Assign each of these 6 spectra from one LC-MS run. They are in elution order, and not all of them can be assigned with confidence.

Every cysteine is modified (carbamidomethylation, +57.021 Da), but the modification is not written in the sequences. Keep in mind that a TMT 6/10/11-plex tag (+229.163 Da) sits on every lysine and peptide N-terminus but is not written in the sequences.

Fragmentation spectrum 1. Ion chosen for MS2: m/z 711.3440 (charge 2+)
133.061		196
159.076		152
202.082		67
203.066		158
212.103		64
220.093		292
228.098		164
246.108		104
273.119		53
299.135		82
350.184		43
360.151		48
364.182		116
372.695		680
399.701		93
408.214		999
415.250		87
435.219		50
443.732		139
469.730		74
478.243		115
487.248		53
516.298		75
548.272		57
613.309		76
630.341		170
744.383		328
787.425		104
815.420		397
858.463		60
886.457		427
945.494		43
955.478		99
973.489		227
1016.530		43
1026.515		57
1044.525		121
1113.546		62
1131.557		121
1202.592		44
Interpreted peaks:
| m/z | ion |
|---|---|
| 133.061 | y1 |
| 159.076 | internal AS |
| 202.082 | y2-H2O |
| 203.066 | y2-NH3 |
| 220.093 | y2 |
| 228.098 | internal SAS-H2O |
| 246.108 | internal SAS |
| 273.119 | y3-H2O |
| 360.151 | y4-H2O |
| 415.250 | b2 |
| 516.298 | b3 |
| 613.309 | b4-NH3 |
| 630.341 | b4 |
| 744.383 | b5 |
| 787.425 | a6 |
| 815.420 | b6 |
| 858.463 | a7 |
| 886.457 | b7 |
| 945.494 | a8 |
| 955.478 | b8-H2O |
| 973.489 | b8 |
| 1016.530 | a9 |
| 1026.515 | b9-H2O |
| 1044.525 | b9 |
| 1113.546 | b10-H2O |
| 1131.557 | b10 |
| 1202.592 | b11 |
First choice: GQTNNAASASASN (near certain, 99%)
Molecular formula: C52[13C]4H93N18[15N]O24
Bond coverage: 11 of 12
Measured neutral mass: 1420.673 Da

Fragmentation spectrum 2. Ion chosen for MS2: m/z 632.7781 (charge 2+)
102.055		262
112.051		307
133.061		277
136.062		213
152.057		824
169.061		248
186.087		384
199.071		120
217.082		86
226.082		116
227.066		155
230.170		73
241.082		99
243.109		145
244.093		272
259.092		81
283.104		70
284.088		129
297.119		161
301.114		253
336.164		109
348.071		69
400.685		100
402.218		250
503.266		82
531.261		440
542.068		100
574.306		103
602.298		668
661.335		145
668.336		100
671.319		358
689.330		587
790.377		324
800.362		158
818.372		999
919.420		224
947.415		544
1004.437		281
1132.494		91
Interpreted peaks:
| m/z | ion |
|---|---|
| 102.055 | imm(E) |
| 133.061 | y1 |
| 186.087 | internal GQ |
| 199.071 | internal SE-H2O |
| 217.082 | internal SE |
| 230.170 | whole tag |
| 241.082 | internal EE-H2O |
| 243.109 | y2-H2O |
| 244.093 | y2-NH3 |
| 259.092 | internal EE |
| 301.114 | y3-NH3 |
| 402.218 | b2 |
| 503.266 | a3 |
| 531.261 | b3 |
| 574.306 | a4 |
| 602.298 | b4 |
| 661.335 | a5 |
| 671.319 | b5-H2O |
| 689.330 | b5 |
| 790.377 | a6 |
| 800.362 | b6-H2O |
| 818.372 | b6 |
| 919.420 | a7 |
| 947.415 | b7 |
| 1004.437 | b8 |
| 1132.494 | b9 |
First choice: GDEASEEGQN (near certain, 99%)
Molecular formula: C46[13C]4H78N13[15N]O24
Bond coverage: 8 of 9
Measured neutral mass: 1263.542 Da

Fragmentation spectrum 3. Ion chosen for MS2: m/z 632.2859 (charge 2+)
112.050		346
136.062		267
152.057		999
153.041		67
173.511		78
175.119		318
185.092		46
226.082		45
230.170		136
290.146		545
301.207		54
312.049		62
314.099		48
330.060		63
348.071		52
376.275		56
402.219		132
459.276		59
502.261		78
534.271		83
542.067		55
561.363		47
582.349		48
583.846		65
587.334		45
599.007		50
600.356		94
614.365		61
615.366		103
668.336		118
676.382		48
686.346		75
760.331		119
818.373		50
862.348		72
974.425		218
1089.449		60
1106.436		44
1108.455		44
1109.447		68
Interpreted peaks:
| m/z | ion |
|---|---|
| 175.119 | y1 |
| 230.170 | whole tag |
| 290.146 | y2 |
| 402.219 | b2 |
| 760.331 | b5 |
| 862.348 | y7 |
| 974.425 | b7 |
| 1089.449 | b8 |
First choice: GDNN[Deamidated]EVDDR (toss-up, 55%) or GDN[Deamidated]NEVDDR (long shot, 35%)
These differ only in where the modification sits.
Measured neutral mass: 1262.557 Da

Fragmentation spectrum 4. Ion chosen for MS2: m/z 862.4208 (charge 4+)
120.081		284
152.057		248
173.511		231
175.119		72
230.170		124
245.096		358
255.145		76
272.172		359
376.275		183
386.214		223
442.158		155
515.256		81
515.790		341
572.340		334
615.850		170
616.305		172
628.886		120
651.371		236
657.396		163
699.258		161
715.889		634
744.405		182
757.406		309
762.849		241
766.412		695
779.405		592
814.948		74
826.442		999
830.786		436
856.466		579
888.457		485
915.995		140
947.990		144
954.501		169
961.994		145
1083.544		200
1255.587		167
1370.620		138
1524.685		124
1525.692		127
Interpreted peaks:
| m/z | ion |
|---|---|
| 120.081 | imm(F) |
| 175.119 | y1 |
| 230.170 | whole tag |
| 245.096 | internal PM[Oxidation] |
| 255.145 | y2-NH3 |
| 272.172 | y2 |
| 386.214 | y3 |
| 442.158 | internal PGN[Deamidated]GD |
| 515.256 | y4 |
| 515.790 | b5++ |
| 615.850 | b7++ |
| 616.305 | y5 |
| 651.371 | b8++ |
| 715.889 | b9++ |
| 757.406 | b10-H2O++ |
| 762.849 | y14++ |
| 766.412 | b10++ |
| 826.442 | y7 |
| 888.457 | b12++ |
| 954.501 | y8 |
| 961.994 | b13++ |
| 1083.544 | y9 |
| 1255.587 | y11 |
| 1370.620 | y12 |
| 1524.685 | y14 |
| 1525.692 | y14 iso1 |
First choice: ACKPDLSAETPM[Oxidation]FPGN[Deamidated]GDEQPLTENPR (very likely, 90%)
Molecular formula: C141[13C]8H234N36[15N]2O51S2
Bond coverage: 17 of 26
Measured neutral mass: 3445.654 Da

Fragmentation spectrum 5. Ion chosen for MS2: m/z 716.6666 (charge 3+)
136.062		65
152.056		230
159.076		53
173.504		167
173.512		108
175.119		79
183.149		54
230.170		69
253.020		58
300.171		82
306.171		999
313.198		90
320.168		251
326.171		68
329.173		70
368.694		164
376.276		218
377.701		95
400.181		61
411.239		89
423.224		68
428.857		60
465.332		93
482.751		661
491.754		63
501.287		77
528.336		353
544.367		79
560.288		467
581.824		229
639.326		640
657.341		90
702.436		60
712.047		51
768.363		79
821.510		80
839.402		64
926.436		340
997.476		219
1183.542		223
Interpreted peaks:
| m/z | ion |
|---|---|
| 175.119 | y1 |
| 230.170 | whole tag |
| 320.168 | y5++ |
| 326.171 | internal PID |
| 423.224 | internal PPID |
| 560.288 | b4-H3PO4 |
| 639.326 | y5 |
| 657.341 | b5-H3PO4 |
| 768.363 | y6 |
| 839.402 | y7 |
| 926.436 | y8 |
| 997.476 | y9 |
| 1183.542 | y11 |
First choice: SSSS[Phospho]PPIDAASAEPYGFR (toss-up, 50%) or SSS[Phospho]SPPIDAASAEPYGFR (long shot, 20%) or SS[Phospho]SSPPIDAASAEPYGFR (long shot, 15%) or S[Phospho]SSSPPIDAASAEPYGFR (long shot, 10%)
These differ only in where the modification sits.
Measured neutral mass: 2146.978 Da

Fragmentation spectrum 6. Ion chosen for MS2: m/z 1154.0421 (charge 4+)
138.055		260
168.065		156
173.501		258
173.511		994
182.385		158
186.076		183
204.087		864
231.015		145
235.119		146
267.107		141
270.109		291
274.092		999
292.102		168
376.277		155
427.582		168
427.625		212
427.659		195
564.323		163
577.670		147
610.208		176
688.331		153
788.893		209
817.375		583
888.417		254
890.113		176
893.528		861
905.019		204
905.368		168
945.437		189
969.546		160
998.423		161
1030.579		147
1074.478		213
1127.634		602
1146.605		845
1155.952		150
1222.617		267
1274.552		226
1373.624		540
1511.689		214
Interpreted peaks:
| m/z | ion |
|---|---|
| 1146.605 | y10 |
| 1274.552 | b8 |
| 1373.624 | b9 |
First choice: ILGDCYYCVSGLPEARADHAHCCVEM[Oxidation]GVDMIEAISLVR at M+1 (long shot, 20%) or ILGDCYYCVSGLPEARADHAHCCVEMGVDM[Oxidation]IEAISLVR at M+1 (long shot, 10%)
These differ only in where the modification sits.
Measured neutral mass: 4612.139 Da (M+1 peak)

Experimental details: The sample was taken from Homo sapiens. The sample: material: pituitary tumour tissue; clinical group: non-functioning pituitary tumour; extract: TiO2 phosphopeptide enrichment; tmt channels: non-invasive/non-recurrent (126), invasive (127, 129), recurrent (130); fraction: bRPLC fraction 6. Proteolysis: trypsin. How were the spectra acquired? On LTQ Orbitrap, using HCD.